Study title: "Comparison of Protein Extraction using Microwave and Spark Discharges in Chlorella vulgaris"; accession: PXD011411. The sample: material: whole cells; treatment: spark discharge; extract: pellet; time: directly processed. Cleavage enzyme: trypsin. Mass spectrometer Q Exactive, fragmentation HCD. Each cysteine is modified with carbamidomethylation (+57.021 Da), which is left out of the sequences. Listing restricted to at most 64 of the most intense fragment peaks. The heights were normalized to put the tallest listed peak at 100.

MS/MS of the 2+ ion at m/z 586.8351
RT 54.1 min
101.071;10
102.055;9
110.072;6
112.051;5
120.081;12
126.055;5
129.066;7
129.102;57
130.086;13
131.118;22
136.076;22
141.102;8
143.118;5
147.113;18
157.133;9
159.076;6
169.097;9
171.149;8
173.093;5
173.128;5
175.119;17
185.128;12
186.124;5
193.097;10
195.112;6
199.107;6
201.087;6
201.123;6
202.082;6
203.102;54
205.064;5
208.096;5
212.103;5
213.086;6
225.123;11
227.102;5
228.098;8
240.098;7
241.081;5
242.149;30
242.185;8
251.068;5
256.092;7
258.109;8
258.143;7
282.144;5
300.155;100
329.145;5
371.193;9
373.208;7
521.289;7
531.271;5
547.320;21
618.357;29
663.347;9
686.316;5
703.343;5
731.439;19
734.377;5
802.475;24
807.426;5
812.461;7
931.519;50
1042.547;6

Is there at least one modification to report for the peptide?
No reportable modification.

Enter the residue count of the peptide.
11 residues in total.

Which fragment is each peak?
  175.119 y1 +R
  547.320 y5
  618.357 y6 +A
  731.439 y7 +L
  802.475 y8 +A
  931.519 y9 +E
  242.149 b2 +LQ
  371.193 b3 +E
  1042.547 y10-NH3
  521.289 y10-H2O²⁺
  225.123 b2-NH3
  329.145 internal-QEA
  373.208 internal-GTTI
  101.071 imm Q
  102.055 imm E

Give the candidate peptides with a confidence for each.
LQEALAGTTIR
Estimated probability: 0.99

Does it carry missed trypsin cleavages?
No missed cleavages.

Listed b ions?
b2 and b3.